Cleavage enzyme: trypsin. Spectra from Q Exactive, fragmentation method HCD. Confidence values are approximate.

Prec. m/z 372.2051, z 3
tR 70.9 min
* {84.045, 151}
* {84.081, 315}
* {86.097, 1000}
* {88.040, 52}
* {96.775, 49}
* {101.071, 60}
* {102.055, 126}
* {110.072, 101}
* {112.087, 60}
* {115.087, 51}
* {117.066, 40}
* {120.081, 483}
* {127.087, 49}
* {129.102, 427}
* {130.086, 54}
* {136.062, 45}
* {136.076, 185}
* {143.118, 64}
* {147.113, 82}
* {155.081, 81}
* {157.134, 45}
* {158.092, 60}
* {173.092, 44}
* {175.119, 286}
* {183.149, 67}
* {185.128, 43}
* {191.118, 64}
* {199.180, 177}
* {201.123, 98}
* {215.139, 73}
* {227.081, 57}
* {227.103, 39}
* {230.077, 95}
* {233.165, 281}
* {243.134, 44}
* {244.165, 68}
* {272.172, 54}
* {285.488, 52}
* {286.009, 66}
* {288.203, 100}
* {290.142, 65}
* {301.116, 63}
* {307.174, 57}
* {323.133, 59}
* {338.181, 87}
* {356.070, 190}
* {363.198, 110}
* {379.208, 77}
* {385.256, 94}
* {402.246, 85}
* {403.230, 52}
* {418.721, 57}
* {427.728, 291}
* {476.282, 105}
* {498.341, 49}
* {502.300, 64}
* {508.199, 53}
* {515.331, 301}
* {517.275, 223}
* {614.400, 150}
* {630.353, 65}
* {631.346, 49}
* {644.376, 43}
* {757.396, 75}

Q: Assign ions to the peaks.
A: imm(L/I) (86.097), imm(H) (110.072), imm(R-NH3) (112.087), imm(F) (120.081), y1-NH3 (158.092), y1 (175.119), a2 (233.165), y8(3+) (285.488), y5(2+) (307.174), int(SHI) (338.181), y3 (363.198), y8-H2O(2+) (418.721), y8(2+) (427.728), y4 (476.282), y7 (757.396)

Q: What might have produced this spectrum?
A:
1. FIPGSHISTR (prob. 99%)